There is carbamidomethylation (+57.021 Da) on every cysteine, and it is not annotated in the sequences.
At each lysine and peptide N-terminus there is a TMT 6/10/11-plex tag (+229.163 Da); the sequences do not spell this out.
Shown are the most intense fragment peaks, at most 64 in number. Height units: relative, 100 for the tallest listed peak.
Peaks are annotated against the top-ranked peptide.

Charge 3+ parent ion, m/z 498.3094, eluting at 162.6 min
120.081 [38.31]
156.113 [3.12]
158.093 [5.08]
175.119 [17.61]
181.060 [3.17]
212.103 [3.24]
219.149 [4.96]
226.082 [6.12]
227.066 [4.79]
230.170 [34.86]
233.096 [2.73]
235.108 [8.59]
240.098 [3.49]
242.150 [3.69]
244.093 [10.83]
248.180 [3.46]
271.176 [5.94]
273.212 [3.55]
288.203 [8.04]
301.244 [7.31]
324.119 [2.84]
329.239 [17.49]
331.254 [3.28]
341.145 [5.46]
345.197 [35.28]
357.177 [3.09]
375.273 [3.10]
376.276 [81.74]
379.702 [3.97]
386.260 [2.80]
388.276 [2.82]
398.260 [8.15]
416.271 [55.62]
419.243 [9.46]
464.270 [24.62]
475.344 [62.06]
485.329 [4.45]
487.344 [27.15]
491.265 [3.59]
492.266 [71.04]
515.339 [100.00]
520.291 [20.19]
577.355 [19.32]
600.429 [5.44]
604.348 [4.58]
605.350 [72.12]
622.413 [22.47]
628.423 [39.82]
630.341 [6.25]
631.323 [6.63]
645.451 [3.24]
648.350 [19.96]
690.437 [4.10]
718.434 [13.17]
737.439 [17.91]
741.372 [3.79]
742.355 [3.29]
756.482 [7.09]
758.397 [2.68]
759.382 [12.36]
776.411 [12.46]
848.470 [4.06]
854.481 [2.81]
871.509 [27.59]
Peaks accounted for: 515.34 -> b(3), 376.28 -> y(1), 475.34 -> y(2), 416.27 -> b(2), 628.42 -> b(4), 120.08 -> Imm-F, 230.17 -> tag ion, 871.51 -> b(6), 487.34 -> a(3), 622.41 -> y(3), 737.44 -> y(4), 329.24 -> b(1), 244.09 -> int(QD), 398.26 -> b(2)-H2O, 301.24 -> a(1), 756.48 -> b(5), 600.43 -> a(4), 848.47 -> y(5)-NH3, 242.15 -> int(IQ), 357.18 -> int(IQD), 388.28 -> a(2), 854.48 -> b(6)-NH3
Proposed peptide: VSVIQDFVK (near certain, 99%)
Mods: only the fixed ones; Matched intensity: 56%; Bond coverage: 8 of 8; Source protein: CGG triplet repeat-binding protein 1 (CGGBP1, Q9UFW8); Position in protein: 101-109; Organism: Homo sapiens; Precursor neutral mass: 1491.906 Da
Apparently also in the isolation window: DFLLQQTMLR [z=3] - 175.12 -> y(1), 288.20 -> y(2), 419.24 -> y(3), 492.27 -> b(2), 520.29 -> y(4), 605.35 -> b(3), 648.35 -> y(5), 718.43 -> b(4), 776.41 -> y(6)

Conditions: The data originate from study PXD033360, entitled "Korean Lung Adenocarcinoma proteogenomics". Taxon: Homo sapiens. Experimental condition: material: lung tissue; clinical group: never-smoker lung adenocarcinoma without EGFR or ALK alteration; extract: tryptic peptides, high-pH reversed-phase fraction, global proteome; fraction: 18. The proteins underwent trypsin digestion. The fragmentation method was HCD, and the measurements were made on Q Exactive.